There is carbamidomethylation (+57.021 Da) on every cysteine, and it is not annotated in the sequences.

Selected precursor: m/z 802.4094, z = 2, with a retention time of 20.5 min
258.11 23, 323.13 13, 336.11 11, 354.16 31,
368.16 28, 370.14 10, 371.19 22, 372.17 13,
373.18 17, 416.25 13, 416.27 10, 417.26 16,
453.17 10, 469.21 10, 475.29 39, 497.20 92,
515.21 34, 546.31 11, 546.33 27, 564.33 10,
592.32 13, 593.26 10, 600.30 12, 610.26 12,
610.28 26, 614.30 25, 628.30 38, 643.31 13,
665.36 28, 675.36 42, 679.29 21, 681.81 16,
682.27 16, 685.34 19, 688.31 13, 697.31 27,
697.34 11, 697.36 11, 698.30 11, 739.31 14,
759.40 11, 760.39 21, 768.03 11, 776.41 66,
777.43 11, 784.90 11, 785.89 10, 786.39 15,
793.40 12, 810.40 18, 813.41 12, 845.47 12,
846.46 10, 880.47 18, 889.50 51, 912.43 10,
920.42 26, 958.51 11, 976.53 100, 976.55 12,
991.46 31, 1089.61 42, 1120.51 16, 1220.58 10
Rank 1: EQQELSLTEASLQK, 99%
Chemical formula: C67H114N18O27 | Precursor mass error: -3.6 ppm | Backbone bonds with an ion: 8 of 13 | Protein's organism: Homo sapiens | Order not fixed by the main ion series: E1-Q2, Q3-E4, S11-K14
Assigned peaks:
976.53  y9
497.20  b4-H2O
776.41  y7
889.50  y8
675.36  y6
1089.61  y10
475.29  y4
628.30  b5
515.21  b4
368.16  b3-H2O
665.36  y12-NH3++
546.33  y5
697.31  b6-H2O
610.28  b5-H2O
258.11  b2
371.19  int. QEL
810.40  b7-H2O
793.40  p-H2O++
600.30  a5
958.51  y9-H2O
698.30  b6-NH3
912.43  b8-NH3
Probable second peptide in the scan: ELELEACSQELQR (2+, m/z 802.88): b3 372.17, b5 614.30, b6 685.34, y6 760.39, y7 920.42, y8 991.46, y9 1120.51

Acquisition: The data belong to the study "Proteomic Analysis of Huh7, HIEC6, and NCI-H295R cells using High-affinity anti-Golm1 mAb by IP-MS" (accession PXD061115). Source organism: Homo sapiens. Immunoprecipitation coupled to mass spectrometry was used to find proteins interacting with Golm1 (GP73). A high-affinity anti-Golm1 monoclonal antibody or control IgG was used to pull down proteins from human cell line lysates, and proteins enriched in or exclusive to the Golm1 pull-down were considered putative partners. Proteolysis was carried out with trypsin. Acquisition instrument: Bruker Daltonics timsTOF series.